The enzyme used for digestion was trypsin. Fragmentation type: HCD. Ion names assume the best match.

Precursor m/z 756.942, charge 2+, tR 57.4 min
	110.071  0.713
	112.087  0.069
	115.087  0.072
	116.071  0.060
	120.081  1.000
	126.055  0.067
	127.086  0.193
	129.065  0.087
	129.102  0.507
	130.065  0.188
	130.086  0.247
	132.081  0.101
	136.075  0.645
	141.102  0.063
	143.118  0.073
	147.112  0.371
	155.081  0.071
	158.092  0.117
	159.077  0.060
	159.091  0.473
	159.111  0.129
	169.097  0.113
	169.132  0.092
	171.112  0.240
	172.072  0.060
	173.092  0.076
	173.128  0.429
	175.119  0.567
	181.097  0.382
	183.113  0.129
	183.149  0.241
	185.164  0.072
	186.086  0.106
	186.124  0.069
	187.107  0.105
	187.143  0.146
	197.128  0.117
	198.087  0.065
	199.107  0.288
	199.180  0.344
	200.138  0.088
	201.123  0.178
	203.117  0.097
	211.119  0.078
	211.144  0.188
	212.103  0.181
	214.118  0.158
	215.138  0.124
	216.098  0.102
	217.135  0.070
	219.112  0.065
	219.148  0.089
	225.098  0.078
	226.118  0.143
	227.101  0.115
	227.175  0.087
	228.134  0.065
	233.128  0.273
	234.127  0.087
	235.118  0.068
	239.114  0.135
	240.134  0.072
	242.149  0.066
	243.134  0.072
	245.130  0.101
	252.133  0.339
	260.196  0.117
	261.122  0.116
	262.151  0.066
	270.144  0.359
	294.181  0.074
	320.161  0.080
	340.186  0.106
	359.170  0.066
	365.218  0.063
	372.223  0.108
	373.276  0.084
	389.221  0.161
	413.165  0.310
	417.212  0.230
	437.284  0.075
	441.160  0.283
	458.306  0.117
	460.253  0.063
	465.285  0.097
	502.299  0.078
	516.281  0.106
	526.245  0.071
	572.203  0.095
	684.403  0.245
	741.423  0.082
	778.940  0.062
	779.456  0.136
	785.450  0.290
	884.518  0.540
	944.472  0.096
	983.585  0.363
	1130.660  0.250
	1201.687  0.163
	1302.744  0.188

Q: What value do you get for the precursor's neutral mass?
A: Applying (m/z − 1.00728) × 2 yields 1511.869 Da.

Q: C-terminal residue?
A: Arginine, R.

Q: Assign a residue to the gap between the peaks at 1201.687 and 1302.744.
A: The spacing of 101.057 matches threonine (T), whose residue mass is 101.048.

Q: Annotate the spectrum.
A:
imm(F): 120.081
y1: 175.119
y8: 884.518
y9: 983.585
PTA internal: 270.144
PTA-H2O internal: 252.133
y7: 785.450
y10: 1130.660
y6: 684.403
a2: 183.149
PTAF internal: 417.212
y12: 1302.744
b2: 211.144
y11: 1201.687
y1-NH3: 158.092
y4: 458.306
PEL internal: 340.186
PTAFV internal: 516.281
TAF internal: 320.161
b3-H2O: 294.181
imm(R-NH3): 112.087
b4-H2O: 365.218

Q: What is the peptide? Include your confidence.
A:
1. IPTAFVVTPELVAR | 0.99

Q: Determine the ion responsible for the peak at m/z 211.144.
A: The peak at m/z 211.144 is b2: the first 2 residues (IP), charge 1+.

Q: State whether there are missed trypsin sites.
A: Zero missed sites.

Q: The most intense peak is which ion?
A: The m/z 120.081 peak is imm(F), meaning the immonium ion of phenylalanine.

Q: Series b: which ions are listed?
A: b2.